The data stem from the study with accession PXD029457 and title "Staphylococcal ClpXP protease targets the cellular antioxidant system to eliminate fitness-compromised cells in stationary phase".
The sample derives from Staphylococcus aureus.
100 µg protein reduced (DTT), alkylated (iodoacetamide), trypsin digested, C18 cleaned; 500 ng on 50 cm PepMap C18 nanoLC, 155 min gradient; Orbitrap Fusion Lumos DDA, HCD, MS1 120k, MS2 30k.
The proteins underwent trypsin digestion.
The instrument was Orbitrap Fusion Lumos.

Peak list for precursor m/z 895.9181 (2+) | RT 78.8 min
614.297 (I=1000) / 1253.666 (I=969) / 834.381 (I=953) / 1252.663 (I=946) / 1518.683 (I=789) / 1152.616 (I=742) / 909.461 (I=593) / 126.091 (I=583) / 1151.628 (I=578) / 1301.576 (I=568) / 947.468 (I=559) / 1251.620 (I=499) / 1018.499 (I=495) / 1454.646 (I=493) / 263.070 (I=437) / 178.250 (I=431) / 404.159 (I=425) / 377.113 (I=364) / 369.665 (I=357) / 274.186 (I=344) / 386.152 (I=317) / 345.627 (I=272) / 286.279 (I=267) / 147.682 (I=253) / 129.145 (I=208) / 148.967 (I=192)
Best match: DM(+15.99)NYTLQTEIEYVR, probable, 90%
Mods: oxidation on M2
Chemical formula: C77H119N19O28S
Calculated monoisotopic mass: 1789.8193 Da
Matched intensity: 13%
Observed mass: 1789.822 Da
Peak identities:
614.297 (I=1000) (?) / 1253.666 (I=969) (?) / 834.381 (I=953) (?) / 1252.663 (I=946) (?) / 1518.683 (I=789) (?) / 1152.616 (I=742) (?) / 909.461 (I=593) (y7) / 126.091 (I=583) (?) / 1151.628 (I=578) (?) / 1301.576 (I=568) (?) / 947.468 (I=559) (?) / 1251.620 (I=499) (?) / 1018.499 (I=495) (?) / 1454.646 (I=493) (?) / 263.070 (I=437) (b2) / 178.250 (I=431) (?) / 404.159 (I=425) (?) / 377.113 (I=364) (b3) / 369.665 (I=357) (?) / 274.186 (I=344) (y2) / 386.152 (I=317) (?) / 345.627 (I=272) (?) / 286.279 (I=267) (?) / 147.682 (I=253) (?) / 129.145 (I=208) (?) / 148.967 (I=192) (?)